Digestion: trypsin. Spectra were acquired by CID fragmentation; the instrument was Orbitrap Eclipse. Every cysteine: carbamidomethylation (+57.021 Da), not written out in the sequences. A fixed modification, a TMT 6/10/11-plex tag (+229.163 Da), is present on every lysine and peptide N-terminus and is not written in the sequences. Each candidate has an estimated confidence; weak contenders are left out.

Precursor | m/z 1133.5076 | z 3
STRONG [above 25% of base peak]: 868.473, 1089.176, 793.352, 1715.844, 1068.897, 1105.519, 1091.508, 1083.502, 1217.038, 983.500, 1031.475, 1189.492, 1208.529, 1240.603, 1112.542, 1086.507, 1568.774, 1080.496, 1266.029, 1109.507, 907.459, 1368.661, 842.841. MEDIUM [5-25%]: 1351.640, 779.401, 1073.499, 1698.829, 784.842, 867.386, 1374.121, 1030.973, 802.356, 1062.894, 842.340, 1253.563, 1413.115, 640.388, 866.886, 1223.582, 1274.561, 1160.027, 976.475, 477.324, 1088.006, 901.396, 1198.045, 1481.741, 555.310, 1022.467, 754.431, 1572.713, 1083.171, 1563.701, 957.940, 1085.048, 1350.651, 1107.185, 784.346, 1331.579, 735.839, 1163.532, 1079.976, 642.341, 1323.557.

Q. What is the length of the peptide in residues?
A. Residue count: 24.

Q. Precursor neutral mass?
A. 3397.501 Da, calculated as (m/z − 1.00728) × 3.

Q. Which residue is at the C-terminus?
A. K (lysine).

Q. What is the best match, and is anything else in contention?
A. STHSHQS[Phospho]DHQNDFSLQQEDNNYTK
Match confidence: 99%
Also possible: none close

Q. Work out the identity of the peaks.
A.
y2	477.324
b3	555.310
y3	640.388
b4	642.341
b11-H3PO4²⁺	735.839
y4	754.431
b5	779.401
b12-H3PO4²⁺	793.352
b12²⁺	842.340
b12²⁺ M+1	842.841
b13-H3PO4²⁺	866.886
b13-H3PO4²⁺ M+1	867.386
y5	868.473
b6	907.459
b7-H3PO4	976.475
y6	983.500
b16-H3PO4²⁺	1030.973
b16-H3PO4²⁺ M+1	1031.475
b8-H3PO4	1091.508
y16²⁺	1105.519
y7	1112.542
b8	1189.492
b19-H3PO4²⁺	1217.038
y8-NH3	1223.582
y8	1240.603
b19²⁺	1266.029
y9-H2O	1350.651
y9-NH3	1351.640
y9	1368.661
y10	1481.741
y11	1568.774
y12-NH3	1698.829
y12	1715.844

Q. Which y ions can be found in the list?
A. y2, y3, y4, y5, y6, y7, y8, y9, y10, y11, y12 and y16.

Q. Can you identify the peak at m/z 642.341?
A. The m/z 642.341 peak is b4, meaning the first 4 residues (STHS), charge 1+.

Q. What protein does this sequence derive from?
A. acetate--CoA ligase (PF3D7_0627800, C6KTB4), residues 300 to 323.